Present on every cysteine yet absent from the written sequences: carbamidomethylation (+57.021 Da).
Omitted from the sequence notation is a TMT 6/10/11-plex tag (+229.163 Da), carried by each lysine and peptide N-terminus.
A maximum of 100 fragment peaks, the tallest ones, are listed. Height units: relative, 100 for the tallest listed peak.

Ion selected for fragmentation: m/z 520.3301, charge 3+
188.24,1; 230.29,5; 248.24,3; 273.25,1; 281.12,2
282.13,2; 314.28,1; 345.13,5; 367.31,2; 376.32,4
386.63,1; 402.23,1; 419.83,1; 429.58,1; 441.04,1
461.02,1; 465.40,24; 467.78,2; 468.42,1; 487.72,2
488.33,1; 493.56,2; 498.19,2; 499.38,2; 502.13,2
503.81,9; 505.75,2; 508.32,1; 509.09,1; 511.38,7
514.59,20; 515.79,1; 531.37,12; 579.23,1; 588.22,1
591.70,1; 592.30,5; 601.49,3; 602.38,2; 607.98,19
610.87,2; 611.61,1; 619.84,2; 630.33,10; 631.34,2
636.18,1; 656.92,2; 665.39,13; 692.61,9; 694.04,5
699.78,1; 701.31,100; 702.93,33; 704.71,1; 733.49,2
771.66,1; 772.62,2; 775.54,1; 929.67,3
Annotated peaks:
376.32 y_1 +K
367.31 y_2²⁺ +K
929.67 y_4 +PV
465.40 y_4²⁺
607.98 y_7²⁺ +GEV
345.13 b_1 +D
531.37 b_3 +GE
630.33 b_4 +V
592.30 b_7²⁺ +PVK
514.59 precursor-H2O³⁺
631.34 b_4+i
Proposed peptide: DGEVPVKK
Confidence in the match: 99%
Modifications: only the fixed ones
Chemical formula: C62[13C]12H126N13[15N]3O19
Error: -0.9 ppm
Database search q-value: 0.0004
Source protein: Uncharacterized protein (PAPYR_8306, A0ABQ8UAZ4)
Residues: 87-94
Species: Paratrimastix pyriformis
Residues the ladder does not order: G2-E3, P5-V6

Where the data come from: Organism: Paratrimastix pyriformis. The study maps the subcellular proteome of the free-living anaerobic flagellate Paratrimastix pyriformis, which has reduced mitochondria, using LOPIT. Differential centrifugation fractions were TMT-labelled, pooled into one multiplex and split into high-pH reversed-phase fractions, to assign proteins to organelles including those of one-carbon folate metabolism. Recorded for this sample: material: cells; tmt channels: differential centrifugation subcellular fractions (LOPIT). Digestion protease: trypsin. Tandem mass spectra were obtained on Orbitrap Fusion by means of CID fragmentation. Fragments were measured at unit resolution, so match them within 0.5 m/z.